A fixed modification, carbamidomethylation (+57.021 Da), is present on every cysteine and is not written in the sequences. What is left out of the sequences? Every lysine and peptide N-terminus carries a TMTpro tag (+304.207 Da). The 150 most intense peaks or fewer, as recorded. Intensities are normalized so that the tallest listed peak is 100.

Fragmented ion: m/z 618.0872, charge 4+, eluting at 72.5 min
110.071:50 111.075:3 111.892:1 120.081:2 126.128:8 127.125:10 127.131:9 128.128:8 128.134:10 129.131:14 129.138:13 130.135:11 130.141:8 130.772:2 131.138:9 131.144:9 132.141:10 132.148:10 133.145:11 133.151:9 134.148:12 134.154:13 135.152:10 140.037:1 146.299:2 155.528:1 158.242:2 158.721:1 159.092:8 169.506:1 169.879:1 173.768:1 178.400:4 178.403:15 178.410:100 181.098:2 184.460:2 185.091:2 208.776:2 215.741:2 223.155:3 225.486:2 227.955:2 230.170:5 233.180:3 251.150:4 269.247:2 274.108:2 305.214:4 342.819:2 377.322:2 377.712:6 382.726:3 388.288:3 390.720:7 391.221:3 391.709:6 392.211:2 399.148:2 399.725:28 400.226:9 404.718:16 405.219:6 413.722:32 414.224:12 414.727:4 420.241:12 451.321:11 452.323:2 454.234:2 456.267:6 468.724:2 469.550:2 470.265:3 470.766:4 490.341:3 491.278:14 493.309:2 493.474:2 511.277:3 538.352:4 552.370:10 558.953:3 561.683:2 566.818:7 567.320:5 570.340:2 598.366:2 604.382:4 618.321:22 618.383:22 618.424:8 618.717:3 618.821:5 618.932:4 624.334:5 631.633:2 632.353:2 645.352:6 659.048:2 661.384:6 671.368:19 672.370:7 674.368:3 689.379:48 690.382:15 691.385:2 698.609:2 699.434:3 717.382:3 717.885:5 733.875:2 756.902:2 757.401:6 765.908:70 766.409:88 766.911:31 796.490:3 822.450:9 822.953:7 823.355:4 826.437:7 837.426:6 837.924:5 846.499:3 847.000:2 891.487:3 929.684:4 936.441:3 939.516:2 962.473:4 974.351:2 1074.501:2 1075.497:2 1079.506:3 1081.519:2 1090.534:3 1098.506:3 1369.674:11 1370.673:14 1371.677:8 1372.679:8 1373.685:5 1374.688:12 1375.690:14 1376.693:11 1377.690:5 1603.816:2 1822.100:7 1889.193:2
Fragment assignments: 451.321 (y1), 552.370 (y2), 699.434 (y3), 796.490 (y4), 624.334 (y8++), 717.382 (y10++), 765.908 (y11++), 822.450 (y12++), 420.241 (b1), 491.278 (b2), 689.379 (b4), 826.437 (b5), 413.722 (b5++), 939.516 (b6), 470.265 (b6++), 837.426 (b13++), 756.902 (y11-H2O++), 757.401 (y11-NH3++), 671.368 (b4-H2O), 404.718 (b5-H2O++), 661.384 (a4), 185.091 (PS internal), 223.155 (HL-CO internal), 251.150 (HL internal), 110.071 (immonium H), 120.081 (immonium F), 305.214 (tag ion), 126.128 (reporter ion), 127.125 (reporter ion), 127.131 (reporter ion), 128.128 (reporter ion), 128.134 (reporter ion), 129.131 (reporter ion), 129.138 (reporter ion), 130.135 (reporter ion), 130.141 (reporter ion), 131.138 (reporter ion), 131.144 (reporter ion), 132.141 (reporter ion), 132.148 (reporter ion), 133.145 (reporter ion), 133.151 (reporter ion), 134.148 (reporter ion), 134.154 (reporter ion), 135.152 (reporter ion), 111.075 (immonium H 13C), 405.219 (b5-H2O++ 13C), 414.224 (b5++ 13C), 414.727 (b5++ 13C2), 452.323 (y1 13C), 672.370 (b4-H2O 13C), 690.382 (b4 13C), 691.385 (b4 13C2), 717.885 (y10++ 13C), 766.409 (y11++ 13C), 766.911 (y11++ 13C2), 822.953 (y12++ 13C), 837.924 (b13++ 13C)
Sequence: DAPTHLPSVDLSNPFTK + a sodium ion in place of a proton (+21.982 Da) (site open) (90%)
Taxon: Homo sapiens | Neutral mass: 2468.320 Da

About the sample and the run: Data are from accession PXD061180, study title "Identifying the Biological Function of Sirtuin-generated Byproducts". Taxonomy: Homo sapiens. HCT116 NP-40 lysates treated 30 min with 1 mM metabolite or water, heated 48-58 °C, soluble fraction pooled, SP3 trypsin/LysC digestion, TMTpro labelling, basic RP fractionation (12 fractions), nanoLC-MS/MS on Orbitrap Fusion Lumos, HCD MS2. Conditions of this sample: strain: HCT116; material: cell lysate; extract: soluble fraction after 48-58 °C heat gradient; multiplexed treatments: water control, O-acetyl-ADP-ribose, ADP-ribose, nicotinamide, NAD, AMP (1 mM each). The protease here was trypsin. Acquisition details: instrument Orbitrap Fusion Lumos, fragmentation HCD.